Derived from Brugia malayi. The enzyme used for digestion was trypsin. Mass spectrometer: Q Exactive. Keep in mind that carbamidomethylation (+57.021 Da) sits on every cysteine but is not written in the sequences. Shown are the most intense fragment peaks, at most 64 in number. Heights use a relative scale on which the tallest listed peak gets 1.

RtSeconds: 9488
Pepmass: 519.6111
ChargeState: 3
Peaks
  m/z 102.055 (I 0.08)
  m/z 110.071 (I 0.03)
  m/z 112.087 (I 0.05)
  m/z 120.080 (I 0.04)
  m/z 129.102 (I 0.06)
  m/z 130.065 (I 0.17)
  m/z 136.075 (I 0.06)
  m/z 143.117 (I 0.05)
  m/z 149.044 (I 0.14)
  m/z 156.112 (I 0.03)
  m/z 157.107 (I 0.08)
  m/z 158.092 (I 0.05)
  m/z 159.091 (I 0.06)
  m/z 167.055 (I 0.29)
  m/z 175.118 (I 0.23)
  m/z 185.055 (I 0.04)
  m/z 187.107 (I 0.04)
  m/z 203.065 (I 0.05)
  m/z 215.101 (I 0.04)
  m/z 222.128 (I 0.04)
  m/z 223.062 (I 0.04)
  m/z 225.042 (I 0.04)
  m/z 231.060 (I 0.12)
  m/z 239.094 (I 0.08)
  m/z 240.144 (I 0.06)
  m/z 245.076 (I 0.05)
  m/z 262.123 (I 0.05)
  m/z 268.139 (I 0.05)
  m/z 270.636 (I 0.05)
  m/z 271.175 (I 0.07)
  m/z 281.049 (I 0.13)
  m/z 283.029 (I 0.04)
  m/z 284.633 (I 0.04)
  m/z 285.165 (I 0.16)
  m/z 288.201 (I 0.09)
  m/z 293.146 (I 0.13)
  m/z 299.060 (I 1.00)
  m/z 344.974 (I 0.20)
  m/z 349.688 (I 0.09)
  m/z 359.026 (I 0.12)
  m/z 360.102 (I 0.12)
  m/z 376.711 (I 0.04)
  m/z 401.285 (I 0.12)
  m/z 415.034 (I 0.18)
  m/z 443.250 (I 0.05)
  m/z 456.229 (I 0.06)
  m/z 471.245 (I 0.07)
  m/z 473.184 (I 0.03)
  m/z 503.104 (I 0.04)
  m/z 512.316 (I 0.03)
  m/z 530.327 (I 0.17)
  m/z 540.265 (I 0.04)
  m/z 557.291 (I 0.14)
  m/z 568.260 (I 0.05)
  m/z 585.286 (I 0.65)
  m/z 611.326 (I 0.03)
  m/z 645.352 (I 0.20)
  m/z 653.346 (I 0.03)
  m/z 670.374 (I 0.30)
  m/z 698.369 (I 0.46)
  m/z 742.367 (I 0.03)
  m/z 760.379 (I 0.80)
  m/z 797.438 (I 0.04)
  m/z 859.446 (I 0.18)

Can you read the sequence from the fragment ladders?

The neutral mass calculated from the precursor m/z 519.6111 and charge 3+ is 1555.811 Da.

y series, read from the C-terminus, beginning at water plus a proton (19.018):
y1 175.118: +156.100 = R
y2 288.201: +113.083 = L/I
y3 401.285: +113.084 = L/I
y4 530.327: +129.042 = E
y5 645.352: +115.025 = D
y6 760.379: +115.027 = D
y7 859.446: +99.067 = V
From: last y ion; to: whole peptide (MH+); difference: 697.37 = residues left unassigned

b series, reading in from the N-terminus, initial value a proton (1.007):
b2 285.165: +284.158 = a gap (could be Q + R, in either order)
b3 471.245: +186.080 = W
b4 585.286: +114.041 = N
b5 698.369: +113.083 = L/I
b6 797.438: +99.069 = V

That gives {284.158}WNLVDDELLR; these steps do not settle the rest. I and L are not distinguished.

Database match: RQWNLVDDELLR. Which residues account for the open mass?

284.158 Da is RQ, whose residues add up to 284.160.
Its calculated mass is 1555.811 Da, and the precursor gives 1555.811.

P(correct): 99%
Peaks accounted for: imm(E) at 102.06, imm(R-NH3) at 112.09, y1-H2O at 157.11, y1-NH3 at 158.09, imm(W) at 159.09, y1 at 175.12, int VD-CO at 187.11, int DD-CO at 203.07, int VD at 215.10, int DD at 231.06, int DE at 245.08, b2-NH3 at 268.14, y2-NH3 at 271.18, b4-NH3²⁺ at 284.63, b2 at 285.17, y2 at 288.20, b4²⁺ at 293.15, b5²⁺ at 349.69, int DDE at 360.10, y3 at 401.29, a3 at 443.25, b3 at 471.25, int DDEL at 473.18, y4-H2O at 512.32, y4 at 530.33, a4 at 557.29, b4-NH3 at 568.26, b4 at 585.29, y5 at 645.35, a5 at 670.37, b5 at 698.37, y6-H2O at 742.37, y6 at 760.38, b6 at 797.44, y7 at 859.45